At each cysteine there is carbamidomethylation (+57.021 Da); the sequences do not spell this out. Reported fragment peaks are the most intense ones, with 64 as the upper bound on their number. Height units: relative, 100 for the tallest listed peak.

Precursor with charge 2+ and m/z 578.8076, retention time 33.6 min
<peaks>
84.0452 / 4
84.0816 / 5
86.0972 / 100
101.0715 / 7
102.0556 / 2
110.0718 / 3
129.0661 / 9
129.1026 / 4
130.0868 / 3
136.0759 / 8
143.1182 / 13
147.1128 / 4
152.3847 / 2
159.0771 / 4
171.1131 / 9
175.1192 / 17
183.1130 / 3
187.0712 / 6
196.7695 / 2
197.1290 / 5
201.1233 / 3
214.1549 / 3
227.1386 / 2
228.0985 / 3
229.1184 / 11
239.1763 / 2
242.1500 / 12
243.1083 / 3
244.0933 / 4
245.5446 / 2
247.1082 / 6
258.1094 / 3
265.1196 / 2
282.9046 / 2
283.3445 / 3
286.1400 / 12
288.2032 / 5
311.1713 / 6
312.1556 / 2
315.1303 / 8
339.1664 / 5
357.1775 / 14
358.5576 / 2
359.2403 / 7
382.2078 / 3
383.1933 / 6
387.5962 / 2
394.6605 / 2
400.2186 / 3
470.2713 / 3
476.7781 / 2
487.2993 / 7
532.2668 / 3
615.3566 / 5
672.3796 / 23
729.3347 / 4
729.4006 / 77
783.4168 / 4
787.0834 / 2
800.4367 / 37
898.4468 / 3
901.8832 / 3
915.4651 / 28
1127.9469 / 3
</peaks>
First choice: AGLDAGGQQALR
Probability correct: 99%
Mods: none
Molecular formula: C47H81N17O17
Calculated mass: 1155.5996 Da
Mass error: +0.9 ppm
Intensity explained: 78%
Organism: Dicentrarchus labrax
Identified fragments: {"86.0972": "L/I immonium", "729.4006": "y7", "800.4367": "y8", "915.4651": "y9", "672.3796": "y6", "175.1192": "y1", "357.1775": "b4", "143.1182": "int. GL-CO", "286.1400": "int. GLD", "242.1500": "b3", "229.1184": "int. LD", "171.1131": "int. GL", "129.0661": "b2", "359.2403": "y3", "487.2993": "y4", "101.0715": "a2", "187.0712": "int. DA", "288.2032": "y2", "339.1664": "b4-H2O", "615.3566": "y5", "159.0771": "int. DA-CO", "783.4168": "y8-NH3", "84.0452": "Q-NH3 immonium", "244.0933": "int. DAG", "201.1233": "int. LD-CO", "243.1083": "int. GGQ", "898.4468": "y9-NH3", "470.2713": "y4-NH3", "214.1549": "a3"}

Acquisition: The sample under study is from Dicentrarchus labrax. Recorded for this sample: material: liver; time: 85 days of feeding. Protease for the digest: trypsin. The measurements were made on Q Exactive.